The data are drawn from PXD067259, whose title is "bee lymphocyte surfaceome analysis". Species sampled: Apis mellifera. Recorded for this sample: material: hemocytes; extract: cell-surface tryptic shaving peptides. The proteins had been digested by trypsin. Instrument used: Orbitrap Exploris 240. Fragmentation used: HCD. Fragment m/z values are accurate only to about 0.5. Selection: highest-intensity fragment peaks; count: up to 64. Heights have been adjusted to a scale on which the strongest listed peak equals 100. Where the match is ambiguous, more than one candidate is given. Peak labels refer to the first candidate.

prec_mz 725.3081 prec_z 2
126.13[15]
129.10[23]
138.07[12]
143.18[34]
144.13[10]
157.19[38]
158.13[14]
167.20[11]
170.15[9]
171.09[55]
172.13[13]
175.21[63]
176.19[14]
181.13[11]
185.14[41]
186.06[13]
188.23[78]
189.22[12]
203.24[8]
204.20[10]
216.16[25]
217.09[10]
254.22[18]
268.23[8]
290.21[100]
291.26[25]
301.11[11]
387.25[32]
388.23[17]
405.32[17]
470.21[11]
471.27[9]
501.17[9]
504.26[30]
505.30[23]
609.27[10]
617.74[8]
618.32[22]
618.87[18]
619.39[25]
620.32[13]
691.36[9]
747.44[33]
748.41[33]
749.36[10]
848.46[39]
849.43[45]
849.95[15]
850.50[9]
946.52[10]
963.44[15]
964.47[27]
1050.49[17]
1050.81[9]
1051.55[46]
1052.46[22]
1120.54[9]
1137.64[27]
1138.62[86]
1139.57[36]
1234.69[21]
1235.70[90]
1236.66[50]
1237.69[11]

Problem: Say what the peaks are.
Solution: 175.21 y1 | 290.21 y2 | 405.32 y3 | 504.26 y4 | 619.39 y5 | 747.44 y7 | 848.46 y8 | 963.44 y9 | 1050.49 y10 | 1137.64 y11 | 1234.69 y12 | 216.16 b2 | 946.52 b10 | 157.19 y1-H2O | 387.25 y3-H2O | 1120.54 y11-NH3 | 470.21 b5-NH3 | 188.23 a2 | 620.32 y5 isotope

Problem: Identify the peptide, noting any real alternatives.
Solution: NTPSSDTGADVDDR [very strong, 99%]

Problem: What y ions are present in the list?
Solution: y1, y2, y3, y4, y5, y7, y8, y9, y10, y11 and y12.

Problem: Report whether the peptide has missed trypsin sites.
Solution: Zero.

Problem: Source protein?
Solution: Uncharacterized protein DDB_G0287625 (LOC552006, A0A7M7R9S6), residues 355 to 368.